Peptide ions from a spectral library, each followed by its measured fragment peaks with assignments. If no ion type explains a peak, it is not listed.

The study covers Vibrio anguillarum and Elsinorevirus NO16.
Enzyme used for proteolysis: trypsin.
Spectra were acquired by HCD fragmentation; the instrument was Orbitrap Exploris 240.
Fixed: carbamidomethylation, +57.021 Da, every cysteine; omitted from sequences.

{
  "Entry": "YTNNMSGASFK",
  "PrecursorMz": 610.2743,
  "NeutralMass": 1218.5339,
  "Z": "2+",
  "peak_list": [[104.053, 233, "imm M"], [120.081, 1117, "imm F"], [129.066, 194, "internal GA"], [129.102, 1111, "y(1)-H2O"], [130.086, 594, "y(1)-NH3"], [136.076, 9999, "imm Y"], [147.113, 1313, "y(1)"], [198.087, 300, "internal TN-H2O"], [207.113, 370, "internal SF-CO"], [216.098, 944, "internal TN"], [229.093, 816, "internal NN"], [235.108, 232, "internal SF"], [237.123, 2644, "a(2)"], [247.107, 604, "b(2)-H2O"], [265.118, 787, "b(2)"], [294.181, 1136, "y(2)"], [330.141, 311, "internal TNN"], [361.154, 242, "b(3)-H2O"], [381.212, 1385, "y(3)"], [452.251, 503, "y(4)"], [461.180, 226, "internal TNNM"], [509.272, 1477, "y(5)"], [578.295, 258, "y(6)-H2O"], [596.304, 2973, "y(6)"], [727.344, 1302, "y(7)"], [824.362, 269, "y(8)-NH3"], [841.386, 1100, "y(8)"], [938.403, 607, "y(9)-NH3"], [955.430, 1606, "y(9)"], [1039.452, 373, "y(10)-NH3"], [1056.479, 762, "y(10)"]]
}
Confidence in the match: high, 99%